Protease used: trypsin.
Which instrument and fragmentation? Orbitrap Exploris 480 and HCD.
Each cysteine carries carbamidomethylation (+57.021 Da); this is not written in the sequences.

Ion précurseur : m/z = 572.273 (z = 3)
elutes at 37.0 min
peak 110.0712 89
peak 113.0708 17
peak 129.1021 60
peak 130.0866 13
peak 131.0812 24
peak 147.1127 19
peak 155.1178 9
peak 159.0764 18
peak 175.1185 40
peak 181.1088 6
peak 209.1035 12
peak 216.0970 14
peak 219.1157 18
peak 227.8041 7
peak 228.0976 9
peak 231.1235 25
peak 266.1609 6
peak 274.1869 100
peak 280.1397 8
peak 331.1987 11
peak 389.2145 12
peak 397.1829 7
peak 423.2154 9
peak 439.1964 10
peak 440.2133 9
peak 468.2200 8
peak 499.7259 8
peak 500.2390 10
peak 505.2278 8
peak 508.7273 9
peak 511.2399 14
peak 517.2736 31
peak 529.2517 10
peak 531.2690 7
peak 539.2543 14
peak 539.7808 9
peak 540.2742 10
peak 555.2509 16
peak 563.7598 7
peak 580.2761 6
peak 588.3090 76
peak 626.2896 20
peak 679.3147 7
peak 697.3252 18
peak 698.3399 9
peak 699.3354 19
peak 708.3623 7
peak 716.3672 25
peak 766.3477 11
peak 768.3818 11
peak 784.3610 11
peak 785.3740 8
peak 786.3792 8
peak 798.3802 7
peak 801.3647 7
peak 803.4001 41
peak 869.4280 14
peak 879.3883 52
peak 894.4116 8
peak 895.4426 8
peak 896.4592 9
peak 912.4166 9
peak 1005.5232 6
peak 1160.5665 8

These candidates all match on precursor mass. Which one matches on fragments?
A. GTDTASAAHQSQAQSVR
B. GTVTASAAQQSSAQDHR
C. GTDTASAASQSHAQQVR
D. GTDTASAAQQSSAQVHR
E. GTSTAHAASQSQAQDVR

E, i.e. GTSTAHAASQSQAQDVR. A count of matched b and y ions gives 3 for A, 5 for B, 3 for C, 2 for D and 14 for E.

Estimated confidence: very high, 99%
Peak labels:
110.0712: imm(H)
131.0812: a2
159.0764: b2
175.1185: y1
181.1088: int AH-CO
209.1035: int AH
216.0970: int SQ
228.0976: b3-H2O
274.1869: y2
280.1397: int AHA
389.2145: y3
397.1829: int STAH
517.2736: y4
555.2509: b6
588.3090: y5
626.2896: b7
679.3147: b8-H2O
697.3252: b8
699.3354: y6-NH3
716.3672: y6
766.3477: b9-H2O
784.3610: b9
786.3792: y7-NH3
803.4001: y7
894.4116: b10-H2O
912.4166: b10
1160.5665: y11